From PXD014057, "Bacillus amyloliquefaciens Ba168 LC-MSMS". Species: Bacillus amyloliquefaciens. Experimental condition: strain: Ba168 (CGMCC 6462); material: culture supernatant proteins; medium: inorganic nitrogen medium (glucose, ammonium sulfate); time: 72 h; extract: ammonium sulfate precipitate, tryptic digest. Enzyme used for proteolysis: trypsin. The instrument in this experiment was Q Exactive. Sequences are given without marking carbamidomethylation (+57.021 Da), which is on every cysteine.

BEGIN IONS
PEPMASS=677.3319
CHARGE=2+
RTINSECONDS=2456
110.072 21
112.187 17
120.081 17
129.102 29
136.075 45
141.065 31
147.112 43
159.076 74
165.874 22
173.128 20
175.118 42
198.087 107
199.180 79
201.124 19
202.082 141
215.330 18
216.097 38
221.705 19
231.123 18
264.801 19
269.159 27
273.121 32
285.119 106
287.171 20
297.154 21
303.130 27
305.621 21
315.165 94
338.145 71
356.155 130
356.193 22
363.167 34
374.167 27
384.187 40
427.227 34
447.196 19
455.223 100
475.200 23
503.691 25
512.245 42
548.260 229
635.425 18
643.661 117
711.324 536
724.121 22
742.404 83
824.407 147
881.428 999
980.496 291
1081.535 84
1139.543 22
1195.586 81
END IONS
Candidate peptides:
- ASGGTVGIYGANMR: 0.99
Modified residues: none
Precursor error: -1.1 ppm
Explained intensity: 76%
Cleavages seen: 9 of 13
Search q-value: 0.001
Peptide ends: one end was not made by the enzyme
Stretches of unproven order: A1-S2, G10-M13
Explained peaks: 881.43 is y8, 711.32 is y6, 980.50 is y9, 548.26 is y5, 824.41 is y7, 202.08 is internal SGG, 356.16 is b5-H2O, 198.09 is b3-H2O, 455.22 is b6-H2O, 315.17 is internal GGTV, 1081.54 is y10, 1195.59 is y12, 159.08 is b2, 136.08 is Imm-Y, 175.12 is y1, 512.25 is b7-H2O, 216.10 is b3, 273.12 is b4, 141.07 is b2-H2O, 303.13 is internal SGGT, 374.17 is b5, 173.13 is internal TV-CO, 201.12 is internal TV